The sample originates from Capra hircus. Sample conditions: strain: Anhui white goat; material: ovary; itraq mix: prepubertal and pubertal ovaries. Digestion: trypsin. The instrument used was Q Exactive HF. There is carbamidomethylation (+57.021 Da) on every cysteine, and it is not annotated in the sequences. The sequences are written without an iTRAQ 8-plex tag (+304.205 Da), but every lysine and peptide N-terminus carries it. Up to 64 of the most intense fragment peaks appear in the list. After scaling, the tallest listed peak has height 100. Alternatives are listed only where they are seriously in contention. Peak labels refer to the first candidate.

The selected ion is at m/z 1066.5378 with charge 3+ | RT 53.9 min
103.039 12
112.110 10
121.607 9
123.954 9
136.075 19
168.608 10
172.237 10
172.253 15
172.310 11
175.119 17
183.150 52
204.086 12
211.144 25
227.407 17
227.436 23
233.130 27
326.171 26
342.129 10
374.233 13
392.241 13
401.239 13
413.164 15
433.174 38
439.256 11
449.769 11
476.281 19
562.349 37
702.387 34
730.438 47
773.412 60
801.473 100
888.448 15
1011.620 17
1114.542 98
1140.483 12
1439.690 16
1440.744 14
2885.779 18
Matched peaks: 175.119 is y1, 476.281 is y4, 702.387 is y6, 773.412 is y7, 888.448 is y8, 1114.542 is y10, 1439.690 is y13, 392.241 is b1, 562.349 is b3, 730.438 is b5, 801.473 is b6, 1011.620 is b8, 183.150 is PI-CO internal, 211.144 is PI internal, 326.171 is DPI internal, 342.129 is DPE internal, 413.164 is PEDA internal, 433.174 is PYGD internal, 439.256 is PIID internal, 136.075 is Imm-Y
Peptide: SLGPAAPIIDSPYGDPIDPEDAPESITR (strong, 90%)
Molecular formula: C134[13C]7H221N34[15N]O49 | Calculated mass: 3196.6083 Da | Precursor mass error: -5.2 ppm | Backbone bonds with an ion: 12 of 27 | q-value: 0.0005 | Stretches of unproven order: L2-G3, P4-A5, P7-I8, I9-D15, P16-D18, P19-E20, P23-E24, S25-T27